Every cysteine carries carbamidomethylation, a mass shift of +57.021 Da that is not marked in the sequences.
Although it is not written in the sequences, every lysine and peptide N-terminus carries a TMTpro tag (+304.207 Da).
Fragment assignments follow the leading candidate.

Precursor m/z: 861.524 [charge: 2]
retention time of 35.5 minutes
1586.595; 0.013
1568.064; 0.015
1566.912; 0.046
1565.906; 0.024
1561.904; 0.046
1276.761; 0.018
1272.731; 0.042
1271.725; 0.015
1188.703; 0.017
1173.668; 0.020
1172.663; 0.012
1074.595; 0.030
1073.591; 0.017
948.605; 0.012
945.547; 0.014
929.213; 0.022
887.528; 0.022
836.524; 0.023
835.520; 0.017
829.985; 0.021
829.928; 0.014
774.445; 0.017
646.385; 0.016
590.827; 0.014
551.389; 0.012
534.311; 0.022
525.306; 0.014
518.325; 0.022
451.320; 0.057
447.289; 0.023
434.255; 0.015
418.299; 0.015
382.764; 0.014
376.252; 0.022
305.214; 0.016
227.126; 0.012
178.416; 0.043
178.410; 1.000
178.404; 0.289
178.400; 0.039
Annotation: 451.320 y1, 835.520 y5, 948.605 y6, 376.252 b1, 447.289 b2, 518.325 b3, 646.385 b4, 774.445 b5, 887.528 b6, 1073.591 b8, 1172.663 b9, 1271.725 b10, 305.214 cleaved tag
Peptide candidates:
* AAAQQLGEVVK (90%)
Modifications: only the fixed ones | Chemical formula: C64[13C]14H134N16[15N]4O22 | Calculated mass: 1721.0333 Da | Matched intensity: 13% | Cleavages seen: 9 of 10 | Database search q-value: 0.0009 | Protein: TATA-binding protein-associated factor 172 (BTAF1, O14981) | Organism: Homo sapiens | Residues whose order the peaks leave open: G7-E8

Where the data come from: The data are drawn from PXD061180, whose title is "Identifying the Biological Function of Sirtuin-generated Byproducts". The sample under study is from Homo sapiens. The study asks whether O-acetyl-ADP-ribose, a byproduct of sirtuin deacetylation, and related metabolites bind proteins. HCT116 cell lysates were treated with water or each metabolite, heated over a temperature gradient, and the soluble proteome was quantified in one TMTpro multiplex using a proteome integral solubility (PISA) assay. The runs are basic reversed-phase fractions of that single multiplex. Digested with trypsin. The instrument was Orbitrap Fusion Lumos, and the fragmentation method was HCD.